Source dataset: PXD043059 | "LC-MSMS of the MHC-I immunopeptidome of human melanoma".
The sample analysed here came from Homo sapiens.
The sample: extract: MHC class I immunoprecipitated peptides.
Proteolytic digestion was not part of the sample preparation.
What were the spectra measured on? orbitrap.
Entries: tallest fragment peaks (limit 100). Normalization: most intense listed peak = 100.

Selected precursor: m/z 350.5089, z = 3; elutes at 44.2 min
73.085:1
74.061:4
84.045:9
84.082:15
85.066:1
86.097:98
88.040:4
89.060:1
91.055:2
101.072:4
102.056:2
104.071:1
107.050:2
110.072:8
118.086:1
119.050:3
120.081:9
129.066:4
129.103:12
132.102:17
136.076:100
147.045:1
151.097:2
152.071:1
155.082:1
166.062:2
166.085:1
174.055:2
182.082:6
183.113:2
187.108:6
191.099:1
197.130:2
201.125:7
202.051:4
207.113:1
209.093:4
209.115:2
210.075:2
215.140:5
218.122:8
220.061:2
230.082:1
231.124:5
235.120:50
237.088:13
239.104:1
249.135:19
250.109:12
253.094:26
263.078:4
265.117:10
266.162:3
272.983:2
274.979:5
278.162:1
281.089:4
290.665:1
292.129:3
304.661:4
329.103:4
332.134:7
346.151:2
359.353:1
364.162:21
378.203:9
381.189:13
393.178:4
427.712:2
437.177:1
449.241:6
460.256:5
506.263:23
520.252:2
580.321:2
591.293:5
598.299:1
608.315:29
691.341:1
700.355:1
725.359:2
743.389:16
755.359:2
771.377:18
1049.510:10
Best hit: KHDVGAYM(ox)L
Probability: 99%
Molecular formula: C46H72N12O14S | Theoretical neutral mass: 1048.5012 Da | Error: +3.5 ppm | Matched intensity: 65% | Cleavages seen: 5 of 8 | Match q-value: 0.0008 | Protein: DNA-dependent protein kinase catalytic subunit (PRKDC, P78527) | Protein positions: 3849-3857 | Order not fixed by the main ion series: K1-H2, V4-A6
Peak annotations: 84.082 [immonium K-NH3] | 86.097 [immonium L/I] | 88.040 [immonium D] | 101.072 [internal GA-CO] | 110.072 [immonium H] | 129.066 [internal GA] | 132.102 [y1] | 136.076 [immonium Y] | 191.099 [b3++] | 215.140 [y2-CH4SO] | 249.135 [b2-NH3] | 253.094 [internal HD] | 266.162 [b2] | 292.129 [internal GAY] | 304.661 [b6++] | 364.162 [b3-NH3] | 378.203 [y3-CH4SO] | 381.189 [b3] | 449.241 [y4-CH4SO] | 506.263 [y5-CH4SO] | 520.252 [b5-NH3] | 580.321 [a6] | 591.293 [b6-NH3] | 608.315 [b6] | 743.389 [a7] | 771.377 [b7] | 1049.510 [p]